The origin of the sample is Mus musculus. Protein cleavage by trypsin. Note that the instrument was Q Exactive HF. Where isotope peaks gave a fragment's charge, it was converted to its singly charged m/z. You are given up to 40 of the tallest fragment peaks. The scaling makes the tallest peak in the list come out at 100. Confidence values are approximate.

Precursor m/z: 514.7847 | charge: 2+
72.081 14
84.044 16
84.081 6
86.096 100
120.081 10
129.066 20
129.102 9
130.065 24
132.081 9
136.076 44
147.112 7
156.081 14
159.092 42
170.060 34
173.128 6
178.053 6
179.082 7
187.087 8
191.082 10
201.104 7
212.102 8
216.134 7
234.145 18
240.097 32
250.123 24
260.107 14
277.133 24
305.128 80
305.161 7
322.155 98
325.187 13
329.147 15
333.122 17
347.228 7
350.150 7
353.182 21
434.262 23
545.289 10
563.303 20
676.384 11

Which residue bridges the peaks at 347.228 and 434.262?
Between the peaks lies a gap of 87.034, matching serine (S), for which the residue mass is 87.032.

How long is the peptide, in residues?
9 residues in total.

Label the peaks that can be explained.
147.112 y1 +K
234.145 y2 +S
347.228 y3 +L
434.262 y4 +S
563.303 y5 +E
676.384 y6 +L
240.097 b2 +(pyro)-QQ
353.182 b3 +L
129.102 y1-H2O
216.134 y2-H2O
545.289 y5-H2O
84.044 a1
212.102 a2
325.187 a3
84.081 imm(K-NH3)
86.096 imm(L/I)

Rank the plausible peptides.
(pyro)-QQLLESLSK
Reliability: confident
Other contenders: none